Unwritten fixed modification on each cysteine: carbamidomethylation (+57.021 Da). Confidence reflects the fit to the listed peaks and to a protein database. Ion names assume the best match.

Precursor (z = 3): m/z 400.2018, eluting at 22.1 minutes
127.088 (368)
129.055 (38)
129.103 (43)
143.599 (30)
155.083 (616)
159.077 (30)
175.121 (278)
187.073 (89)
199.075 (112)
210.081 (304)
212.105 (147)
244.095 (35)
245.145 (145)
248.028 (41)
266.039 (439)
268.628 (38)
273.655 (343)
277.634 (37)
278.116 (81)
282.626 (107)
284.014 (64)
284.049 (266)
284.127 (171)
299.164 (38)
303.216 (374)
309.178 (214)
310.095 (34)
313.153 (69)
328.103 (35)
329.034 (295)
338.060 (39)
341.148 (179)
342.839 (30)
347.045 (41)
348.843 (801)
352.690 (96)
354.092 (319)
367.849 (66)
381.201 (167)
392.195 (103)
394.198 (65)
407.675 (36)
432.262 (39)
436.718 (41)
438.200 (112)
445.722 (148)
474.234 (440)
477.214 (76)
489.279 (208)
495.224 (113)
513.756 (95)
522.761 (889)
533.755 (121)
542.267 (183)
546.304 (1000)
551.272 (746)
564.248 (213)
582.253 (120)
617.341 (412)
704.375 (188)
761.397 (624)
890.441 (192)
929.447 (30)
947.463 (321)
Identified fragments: 175.121 y1 +R | 303.216 y2 +K | 432.262 y3 +E | 489.279 y4 +G | 245.145 y4 2+ | 546.304 y5 +G | 273.655 y5 2+ | 617.341 y6 +A | 309.178 y6 2+ | 704.375 y7 +S | 352.690 y7 2+ | 761.397 y8 +G | 381.201 y8 2+ | 890.441 y9 +E | 445.722 y9 2+ | 947.463 y10 +G | 474.234 y10 2+ | 522.761 y11 2+ +P | 348.843 y11 3+ | 551.272 y12 2+ +G | 367.849 y12 3+ | 155.083 b2 +PG | 438.200 b5 +PGE | 495.224 b6 +G | 582.253 b7 +S | 143.599 y2-NH3 2+ | 436.718 y9-H2O 2+ | 929.447 y10-H2O | 513.756 y11-H2O 2+ | 542.267 y12-H2O 2+ | 477.214 b6-H2O | 564.248 b7-H2O | 127.088 a2 | 394.198 precursor-H2O 3+ | 159.077 int(SA) | 187.073 int(GE) | 212.105 int(GPG) | 244.095 int(GEG) | 284.127 int(PGE) | 341.148 int(GPGE)
Rank 1: PGPGEGSAGGEKR
Match probability: 99%
Close rivals: none found
Modified residues: none
Chemical formula: C48H79N17O19
Calculated monoisotopic mass: 1197.5738 Da
Precursor error: +8.1 ppm
Matched intensity: 79%
Protein: Transcription intermediary factor 1-beta (TRIM28, Q13263)
Protein positions: 20-32
Taxon: Homo sapiens
Measured neutral mass: 1197.584 Da
Residues the ladder does not order: none

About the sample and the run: Species: Homo sapiens. Tandem mass spectra were obtained by HCD.